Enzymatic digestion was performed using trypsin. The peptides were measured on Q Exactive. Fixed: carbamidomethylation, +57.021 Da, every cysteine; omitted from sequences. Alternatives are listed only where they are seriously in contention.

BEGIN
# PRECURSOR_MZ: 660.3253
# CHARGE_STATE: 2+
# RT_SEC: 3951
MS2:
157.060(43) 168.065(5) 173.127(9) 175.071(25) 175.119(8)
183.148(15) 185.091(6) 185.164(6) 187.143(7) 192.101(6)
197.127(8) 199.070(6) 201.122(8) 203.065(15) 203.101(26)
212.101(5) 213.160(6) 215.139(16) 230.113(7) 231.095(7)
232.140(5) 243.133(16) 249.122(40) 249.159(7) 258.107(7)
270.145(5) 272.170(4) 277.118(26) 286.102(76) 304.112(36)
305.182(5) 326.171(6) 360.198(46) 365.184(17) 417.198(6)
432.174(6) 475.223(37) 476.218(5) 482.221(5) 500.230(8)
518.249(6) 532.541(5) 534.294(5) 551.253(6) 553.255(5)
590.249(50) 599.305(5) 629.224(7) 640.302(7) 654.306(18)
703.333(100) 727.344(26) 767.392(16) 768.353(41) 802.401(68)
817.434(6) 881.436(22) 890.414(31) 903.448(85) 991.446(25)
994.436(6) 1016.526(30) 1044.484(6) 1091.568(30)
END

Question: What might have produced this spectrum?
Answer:
- SSELTVIDDQGR | firm, 99%

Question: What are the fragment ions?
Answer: y6 at 703.33, y8 at 903.45, b3-H2O at 286.10, y7 at 802.40, y5 at 590.25, y3 at 360.20, b2-H2O at 157.06, y4 at 475.22, b3 at 304.11, y9 at 1016.53, b2 at 175.07, int(LT) at 215.14, int(EL) at 243.13, int(TV-CO) at 173.13, b5-H2O at 500.23, int(LT-H2O) at 197.13, int(TV) at 201.12, y1 at 175.12, int(LT-CO) at 187.14, b4 at 417.20, int(VI) at 213.16, b5 at 518.25, int(VI-CO) at 185.16, b6-H2O at 599.31, y2 at 232.14

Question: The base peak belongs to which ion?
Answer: Peak at m/z 703.333, assigned y6: the last 6 residues (IDDQGR), charge 1+.

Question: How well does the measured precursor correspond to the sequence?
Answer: m/z (calc) = 660.3255; error = -0.3 ppm.

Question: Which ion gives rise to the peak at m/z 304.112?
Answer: That's b3 at m/z 304.112, in other words the first 3 residues (SSE), charge 1+.

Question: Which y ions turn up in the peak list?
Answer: y1, y2, y3, y4, y5, y6, y7, y8 and y9.